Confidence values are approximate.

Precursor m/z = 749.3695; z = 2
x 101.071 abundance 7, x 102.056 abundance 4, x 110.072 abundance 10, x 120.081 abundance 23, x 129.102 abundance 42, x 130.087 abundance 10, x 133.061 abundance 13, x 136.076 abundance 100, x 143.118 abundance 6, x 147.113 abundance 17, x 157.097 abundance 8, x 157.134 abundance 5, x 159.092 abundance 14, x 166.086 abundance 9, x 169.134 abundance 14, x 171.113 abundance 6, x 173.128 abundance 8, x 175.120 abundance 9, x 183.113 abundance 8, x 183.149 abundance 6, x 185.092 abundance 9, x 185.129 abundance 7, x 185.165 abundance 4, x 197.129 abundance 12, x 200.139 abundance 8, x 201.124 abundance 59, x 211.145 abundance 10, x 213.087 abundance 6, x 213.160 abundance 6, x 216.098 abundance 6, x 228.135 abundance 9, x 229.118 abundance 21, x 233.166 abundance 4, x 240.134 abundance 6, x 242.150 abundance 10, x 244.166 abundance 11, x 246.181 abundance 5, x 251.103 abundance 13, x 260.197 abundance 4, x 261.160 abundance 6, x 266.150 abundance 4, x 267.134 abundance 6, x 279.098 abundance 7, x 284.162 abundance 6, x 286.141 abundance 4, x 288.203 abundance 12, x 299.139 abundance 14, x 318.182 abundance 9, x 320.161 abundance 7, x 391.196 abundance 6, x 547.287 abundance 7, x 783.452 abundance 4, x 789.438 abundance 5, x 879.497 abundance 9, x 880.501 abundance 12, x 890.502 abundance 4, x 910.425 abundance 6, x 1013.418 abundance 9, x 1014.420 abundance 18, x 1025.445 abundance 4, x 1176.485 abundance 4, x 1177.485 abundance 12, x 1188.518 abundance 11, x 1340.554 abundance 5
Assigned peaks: 175.120 = y1+ +R | 288.203 = y2+ +L | 547.287 = y5+ +GSD | 910.425 = y8+ +TFD | 1025.445 = y9+ +D | 1188.518 = y10+ +Y | 211.145 = b2+ +IP | 183.149 = a2+ | 120.081 = imm(F) | 136.076 = imm(Y)
What it could be:
1. IPVYDTFDGSDLR - 80%
2. something unlisted - 20%

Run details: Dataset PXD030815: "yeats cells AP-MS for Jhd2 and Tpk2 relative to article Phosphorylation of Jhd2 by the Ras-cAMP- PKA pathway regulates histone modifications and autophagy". Organism(s): Saccharomyces cerevisiae. The sample: material: affinity-purified protein complexes from cell lysate; medium: YPD rich medium; time: grown to OD600 1.0; extract: anti-FLAG or IgG bead affinity purification, on-bead trypsin digest. Proteolysis was carried out with trypsin. Acquisition details: instrument Q Exactive HF, fragmentation HCD.